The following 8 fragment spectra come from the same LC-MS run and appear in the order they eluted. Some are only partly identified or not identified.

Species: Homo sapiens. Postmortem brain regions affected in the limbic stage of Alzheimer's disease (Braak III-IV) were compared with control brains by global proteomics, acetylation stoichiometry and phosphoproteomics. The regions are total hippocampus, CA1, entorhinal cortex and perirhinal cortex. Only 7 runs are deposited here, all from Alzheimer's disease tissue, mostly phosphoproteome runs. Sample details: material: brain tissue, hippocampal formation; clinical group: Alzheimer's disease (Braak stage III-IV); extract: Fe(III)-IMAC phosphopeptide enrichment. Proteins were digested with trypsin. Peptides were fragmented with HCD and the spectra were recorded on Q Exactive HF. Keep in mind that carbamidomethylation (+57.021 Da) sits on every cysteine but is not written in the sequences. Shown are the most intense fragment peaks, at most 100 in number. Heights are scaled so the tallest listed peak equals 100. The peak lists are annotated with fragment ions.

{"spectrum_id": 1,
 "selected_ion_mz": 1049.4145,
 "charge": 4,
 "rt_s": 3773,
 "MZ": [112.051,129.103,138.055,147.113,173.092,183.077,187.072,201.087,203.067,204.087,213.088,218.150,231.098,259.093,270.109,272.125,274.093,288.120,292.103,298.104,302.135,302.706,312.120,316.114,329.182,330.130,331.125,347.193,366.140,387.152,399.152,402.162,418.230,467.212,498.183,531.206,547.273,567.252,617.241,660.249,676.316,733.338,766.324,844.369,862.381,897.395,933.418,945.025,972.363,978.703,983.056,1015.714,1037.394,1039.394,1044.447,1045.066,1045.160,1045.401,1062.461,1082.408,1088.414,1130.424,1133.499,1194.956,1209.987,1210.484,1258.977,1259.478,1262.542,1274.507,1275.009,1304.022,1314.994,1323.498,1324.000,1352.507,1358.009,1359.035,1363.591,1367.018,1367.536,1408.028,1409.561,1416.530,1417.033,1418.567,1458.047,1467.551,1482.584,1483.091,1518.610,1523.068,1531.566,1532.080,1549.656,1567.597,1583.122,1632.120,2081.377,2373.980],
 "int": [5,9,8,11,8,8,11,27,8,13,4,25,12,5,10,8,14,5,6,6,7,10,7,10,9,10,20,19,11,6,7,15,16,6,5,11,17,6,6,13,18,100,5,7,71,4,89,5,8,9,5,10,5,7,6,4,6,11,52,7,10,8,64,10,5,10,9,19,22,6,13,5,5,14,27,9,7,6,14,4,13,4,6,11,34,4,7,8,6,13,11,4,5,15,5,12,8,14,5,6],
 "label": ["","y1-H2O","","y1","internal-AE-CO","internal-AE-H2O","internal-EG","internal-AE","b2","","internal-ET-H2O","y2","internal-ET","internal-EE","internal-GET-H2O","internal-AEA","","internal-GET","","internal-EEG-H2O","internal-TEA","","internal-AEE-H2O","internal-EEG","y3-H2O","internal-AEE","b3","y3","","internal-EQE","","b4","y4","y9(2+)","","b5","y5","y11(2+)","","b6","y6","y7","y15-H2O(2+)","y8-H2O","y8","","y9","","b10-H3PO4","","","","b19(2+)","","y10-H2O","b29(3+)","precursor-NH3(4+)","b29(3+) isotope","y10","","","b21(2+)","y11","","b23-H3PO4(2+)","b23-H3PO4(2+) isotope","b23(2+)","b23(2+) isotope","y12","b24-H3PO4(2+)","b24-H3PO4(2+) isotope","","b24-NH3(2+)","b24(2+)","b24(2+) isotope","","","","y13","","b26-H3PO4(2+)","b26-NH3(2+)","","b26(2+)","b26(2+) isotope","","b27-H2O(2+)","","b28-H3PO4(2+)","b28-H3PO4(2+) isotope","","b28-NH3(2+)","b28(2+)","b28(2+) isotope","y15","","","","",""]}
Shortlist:
1) SDQAEEGGS(ph)EKEGSSEKEEGEQEEGETEAEAEGEEAEAK 45%
2) SDQAEEGGSEKEGS(ph)SEKEEGEQEEGETEAEAEGEEAEAK 25%
3) SDQAEEGGSEKEGSS(ph)EKEEGEQEEGETEAEAEGEEAEAK 25%
Protein: Neurofilament medium polypeptide (NEFM, P07197); Residues: 545-583

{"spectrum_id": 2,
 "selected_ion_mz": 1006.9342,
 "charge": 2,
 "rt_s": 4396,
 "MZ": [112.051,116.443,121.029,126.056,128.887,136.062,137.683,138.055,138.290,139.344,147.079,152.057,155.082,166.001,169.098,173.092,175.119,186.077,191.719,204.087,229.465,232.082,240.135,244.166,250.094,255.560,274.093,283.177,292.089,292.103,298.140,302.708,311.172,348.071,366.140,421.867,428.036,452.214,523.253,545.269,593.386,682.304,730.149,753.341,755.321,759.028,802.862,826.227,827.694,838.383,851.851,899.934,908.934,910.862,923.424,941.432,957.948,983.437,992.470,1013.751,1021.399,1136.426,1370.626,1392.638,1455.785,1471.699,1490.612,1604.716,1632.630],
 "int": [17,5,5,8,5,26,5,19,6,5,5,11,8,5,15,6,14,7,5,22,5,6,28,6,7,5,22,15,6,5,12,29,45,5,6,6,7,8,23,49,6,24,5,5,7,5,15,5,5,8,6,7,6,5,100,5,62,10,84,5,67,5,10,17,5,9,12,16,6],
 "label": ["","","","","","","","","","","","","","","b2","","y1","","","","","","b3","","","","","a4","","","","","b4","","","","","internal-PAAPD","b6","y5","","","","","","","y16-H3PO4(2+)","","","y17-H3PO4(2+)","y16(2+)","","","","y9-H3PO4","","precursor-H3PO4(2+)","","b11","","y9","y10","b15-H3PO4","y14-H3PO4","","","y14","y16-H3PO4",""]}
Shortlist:
1) APAAPDPASVDPPS(ph)DPSADR 90%
Modifications: phosphorylation on S14; Elemental formula: C81H126N23O35P; Calculated mass: 2011.8524 Da; Intensity explained: 59%; Protein: APC membrane recruitment protein 2 (AMER2, Q8N7J2); Residues: 342-361

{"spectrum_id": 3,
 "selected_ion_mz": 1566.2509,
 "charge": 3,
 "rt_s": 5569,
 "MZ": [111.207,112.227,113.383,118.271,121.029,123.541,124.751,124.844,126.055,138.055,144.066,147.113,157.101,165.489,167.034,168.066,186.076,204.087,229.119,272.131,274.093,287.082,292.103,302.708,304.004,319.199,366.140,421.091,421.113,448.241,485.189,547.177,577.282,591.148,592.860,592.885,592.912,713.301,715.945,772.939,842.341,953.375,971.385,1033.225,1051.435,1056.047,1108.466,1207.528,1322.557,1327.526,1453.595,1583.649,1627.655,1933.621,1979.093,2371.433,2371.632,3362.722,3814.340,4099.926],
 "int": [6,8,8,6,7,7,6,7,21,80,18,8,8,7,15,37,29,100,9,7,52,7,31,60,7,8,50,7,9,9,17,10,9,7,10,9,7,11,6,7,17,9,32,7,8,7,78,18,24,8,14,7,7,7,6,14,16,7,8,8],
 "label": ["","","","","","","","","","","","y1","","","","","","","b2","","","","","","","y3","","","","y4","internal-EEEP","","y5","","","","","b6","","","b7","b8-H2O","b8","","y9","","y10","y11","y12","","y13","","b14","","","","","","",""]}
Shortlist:
1) VEEEPEEEPEETAEDTT(ph)EDTEQDEDEEMDVGTDEEEETAK 30%
2) VEEEPEEEPEETAEDTTEDT(ph)EQDEDEEMDVGTDEEEETAK 30%
3) VEEEPEEEPEETAEDT(ph)TEDTEQDEDEEMDVGTDEEEETAK 25%
4) VEEEPEEEPEET(ph)AEDTTEDTEQDEDEEMDVGTDEEEETAK 5%
Protein: Endoplasmin (HSP90B1, P14625); Residues: 755-794

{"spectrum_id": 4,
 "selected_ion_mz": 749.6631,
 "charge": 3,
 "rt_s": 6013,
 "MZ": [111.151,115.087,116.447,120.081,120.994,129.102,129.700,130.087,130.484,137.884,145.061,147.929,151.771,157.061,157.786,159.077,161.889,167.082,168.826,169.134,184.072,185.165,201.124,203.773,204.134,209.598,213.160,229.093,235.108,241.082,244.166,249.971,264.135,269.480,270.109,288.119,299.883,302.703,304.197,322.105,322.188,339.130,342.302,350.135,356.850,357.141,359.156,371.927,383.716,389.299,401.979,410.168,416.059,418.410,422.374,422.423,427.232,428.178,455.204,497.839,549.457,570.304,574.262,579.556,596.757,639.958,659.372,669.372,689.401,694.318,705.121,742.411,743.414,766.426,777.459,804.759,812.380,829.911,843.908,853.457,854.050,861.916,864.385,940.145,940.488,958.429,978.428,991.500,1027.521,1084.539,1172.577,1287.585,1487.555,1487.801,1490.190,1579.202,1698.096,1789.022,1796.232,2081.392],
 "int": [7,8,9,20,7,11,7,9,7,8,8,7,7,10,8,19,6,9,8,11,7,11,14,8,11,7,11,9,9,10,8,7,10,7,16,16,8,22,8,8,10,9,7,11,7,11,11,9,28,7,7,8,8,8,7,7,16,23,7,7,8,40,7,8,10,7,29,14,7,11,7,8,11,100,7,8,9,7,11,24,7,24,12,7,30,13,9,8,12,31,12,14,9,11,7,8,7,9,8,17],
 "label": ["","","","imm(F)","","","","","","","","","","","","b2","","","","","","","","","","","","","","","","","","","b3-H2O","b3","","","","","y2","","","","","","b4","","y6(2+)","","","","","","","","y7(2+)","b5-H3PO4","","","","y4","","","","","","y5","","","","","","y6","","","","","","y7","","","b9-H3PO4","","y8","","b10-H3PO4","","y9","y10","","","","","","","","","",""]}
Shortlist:
1) GTEAS(ph)PPQNNSGSSSPVFTFR 95%
Modifications: phosphorylation on S5; Elemental formula: C92H140N27O37P; Calculated mass: 2245.9641 Da; Intensity explained: 36%; Protein: Calmodulin-regulated spectrin-associated protein 3 (CAMSAP3, Q9P1Y5); Residues: 337-357

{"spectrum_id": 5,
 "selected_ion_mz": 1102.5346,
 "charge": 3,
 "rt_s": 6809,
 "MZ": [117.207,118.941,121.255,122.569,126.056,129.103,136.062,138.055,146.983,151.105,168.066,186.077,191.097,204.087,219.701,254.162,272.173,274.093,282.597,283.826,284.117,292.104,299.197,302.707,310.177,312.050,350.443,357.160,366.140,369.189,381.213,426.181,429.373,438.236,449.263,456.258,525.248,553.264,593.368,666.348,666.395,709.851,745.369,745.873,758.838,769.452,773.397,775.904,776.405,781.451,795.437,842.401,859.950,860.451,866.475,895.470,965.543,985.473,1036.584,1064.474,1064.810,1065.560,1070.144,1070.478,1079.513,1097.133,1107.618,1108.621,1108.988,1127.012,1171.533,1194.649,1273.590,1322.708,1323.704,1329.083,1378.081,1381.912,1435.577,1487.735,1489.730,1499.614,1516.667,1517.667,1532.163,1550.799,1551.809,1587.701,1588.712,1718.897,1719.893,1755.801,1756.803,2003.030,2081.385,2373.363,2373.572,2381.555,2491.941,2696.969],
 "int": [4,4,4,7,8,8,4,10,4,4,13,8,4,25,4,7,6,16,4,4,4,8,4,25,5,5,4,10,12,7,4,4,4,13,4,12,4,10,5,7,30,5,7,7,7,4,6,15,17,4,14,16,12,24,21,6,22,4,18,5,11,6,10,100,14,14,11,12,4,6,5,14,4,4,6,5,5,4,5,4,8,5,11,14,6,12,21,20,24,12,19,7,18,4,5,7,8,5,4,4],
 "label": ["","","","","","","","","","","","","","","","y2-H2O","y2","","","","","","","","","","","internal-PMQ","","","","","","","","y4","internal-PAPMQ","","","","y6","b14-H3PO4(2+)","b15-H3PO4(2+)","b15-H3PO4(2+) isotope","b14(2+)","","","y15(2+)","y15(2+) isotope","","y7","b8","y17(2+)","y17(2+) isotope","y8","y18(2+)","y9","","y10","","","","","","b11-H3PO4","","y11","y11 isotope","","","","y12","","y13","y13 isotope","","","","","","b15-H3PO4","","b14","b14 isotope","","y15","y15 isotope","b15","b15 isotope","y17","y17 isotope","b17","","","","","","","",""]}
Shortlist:
1) LGGAEEERPGT(ph)PELAPAPMQSAAVAEPLPSPR 90%
Modifications: phosphorylation on T11; Elemental formula: C139H226N39O50PS; Calculated mass: 3304.5799 Da; Intensity explained: 47%; Protein: SH3 and multiple ankyrin repeat domains protein 3 (SHANK3, Q9BYB0); Residues: 1299-1330

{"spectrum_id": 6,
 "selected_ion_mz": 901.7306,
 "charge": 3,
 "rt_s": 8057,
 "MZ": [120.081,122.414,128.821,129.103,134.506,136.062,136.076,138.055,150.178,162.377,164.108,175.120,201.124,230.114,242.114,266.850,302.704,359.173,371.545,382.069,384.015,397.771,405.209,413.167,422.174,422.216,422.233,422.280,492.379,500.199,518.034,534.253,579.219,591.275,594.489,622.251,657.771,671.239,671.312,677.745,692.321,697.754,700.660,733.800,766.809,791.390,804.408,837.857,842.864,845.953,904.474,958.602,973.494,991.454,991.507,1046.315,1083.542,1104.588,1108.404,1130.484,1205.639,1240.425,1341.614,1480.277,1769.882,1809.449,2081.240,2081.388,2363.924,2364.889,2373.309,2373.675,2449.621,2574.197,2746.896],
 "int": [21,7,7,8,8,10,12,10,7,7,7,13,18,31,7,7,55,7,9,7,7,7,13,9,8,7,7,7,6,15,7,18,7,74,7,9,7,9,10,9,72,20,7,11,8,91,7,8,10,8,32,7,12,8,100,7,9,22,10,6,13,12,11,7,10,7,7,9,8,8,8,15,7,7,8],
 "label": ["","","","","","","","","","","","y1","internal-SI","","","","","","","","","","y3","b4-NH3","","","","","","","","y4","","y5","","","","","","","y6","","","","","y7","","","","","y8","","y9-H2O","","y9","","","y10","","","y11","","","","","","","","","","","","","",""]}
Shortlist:
1) DNSIS(ph)PESDVDTASTISLVTGETER 40%
2) DNSISPES(ph)DVDTASTISLVTGETER 15%
3) DNSISPESDVDTAS(ph)TISLVTGETER 15%
4) DNSISPESDVDT(ph)ASTISLVTGETER 15%
5) something unlisted 15%
Protein: Centrosomal protein of 170 kDa (CEP170, Q5SW79); Residues: 926-950

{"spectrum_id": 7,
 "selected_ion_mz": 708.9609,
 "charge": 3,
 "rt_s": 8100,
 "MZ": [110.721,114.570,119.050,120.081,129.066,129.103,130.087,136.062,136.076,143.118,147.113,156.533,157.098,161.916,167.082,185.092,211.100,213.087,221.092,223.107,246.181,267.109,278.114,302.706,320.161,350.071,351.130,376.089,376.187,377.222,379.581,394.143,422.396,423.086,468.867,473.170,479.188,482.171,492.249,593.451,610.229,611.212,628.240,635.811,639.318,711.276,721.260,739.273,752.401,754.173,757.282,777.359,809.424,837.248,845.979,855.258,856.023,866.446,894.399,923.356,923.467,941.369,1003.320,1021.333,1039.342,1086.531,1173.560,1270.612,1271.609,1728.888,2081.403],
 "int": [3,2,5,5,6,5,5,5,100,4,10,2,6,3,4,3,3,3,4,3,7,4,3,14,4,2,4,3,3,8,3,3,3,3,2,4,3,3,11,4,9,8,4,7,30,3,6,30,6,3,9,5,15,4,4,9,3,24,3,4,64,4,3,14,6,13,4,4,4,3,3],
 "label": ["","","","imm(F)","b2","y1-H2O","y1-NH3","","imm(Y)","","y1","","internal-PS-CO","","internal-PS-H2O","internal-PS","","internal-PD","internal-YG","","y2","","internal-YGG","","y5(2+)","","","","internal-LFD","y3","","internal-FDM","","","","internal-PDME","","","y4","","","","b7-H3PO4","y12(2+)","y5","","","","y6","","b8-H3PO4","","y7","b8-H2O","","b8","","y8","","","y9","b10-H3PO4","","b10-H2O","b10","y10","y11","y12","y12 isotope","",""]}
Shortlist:
1) GASS(ph)PDMEPSYGGGLFDMVK 80%
2) GAS(ph)SPDMEPSYGGGLFDMVK 15%
Protein: Auxilin (DNAJC6, O75061); Residues: 8-27

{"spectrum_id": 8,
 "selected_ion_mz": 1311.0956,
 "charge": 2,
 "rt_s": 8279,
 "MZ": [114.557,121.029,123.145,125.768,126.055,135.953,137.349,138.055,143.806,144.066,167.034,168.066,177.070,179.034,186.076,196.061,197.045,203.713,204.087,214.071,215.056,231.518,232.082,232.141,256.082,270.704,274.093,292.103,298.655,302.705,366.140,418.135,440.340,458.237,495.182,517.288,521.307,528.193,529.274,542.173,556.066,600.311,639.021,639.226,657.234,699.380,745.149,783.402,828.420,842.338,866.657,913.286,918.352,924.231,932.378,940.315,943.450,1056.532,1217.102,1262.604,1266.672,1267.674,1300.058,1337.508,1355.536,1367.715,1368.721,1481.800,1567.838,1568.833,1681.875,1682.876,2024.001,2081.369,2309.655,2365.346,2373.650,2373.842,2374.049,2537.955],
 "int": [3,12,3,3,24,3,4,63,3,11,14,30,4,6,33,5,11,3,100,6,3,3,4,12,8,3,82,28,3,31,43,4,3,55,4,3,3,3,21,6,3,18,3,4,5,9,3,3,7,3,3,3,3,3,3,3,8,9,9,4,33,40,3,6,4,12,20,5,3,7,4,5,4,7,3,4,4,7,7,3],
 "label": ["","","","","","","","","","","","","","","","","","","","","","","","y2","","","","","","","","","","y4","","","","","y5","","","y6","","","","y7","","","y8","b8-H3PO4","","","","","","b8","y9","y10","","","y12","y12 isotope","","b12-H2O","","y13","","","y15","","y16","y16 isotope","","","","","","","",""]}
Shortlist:
1) TGLCS(ph)PEDNSLTPLLDEVAAPEGR 75%
2) T(ph)GLCSPEDNSLTPLLDEVAAPEGR 25%
Protein: Protein FAM171A2 (FAM171A2, A8MVW0); Residues: 739-762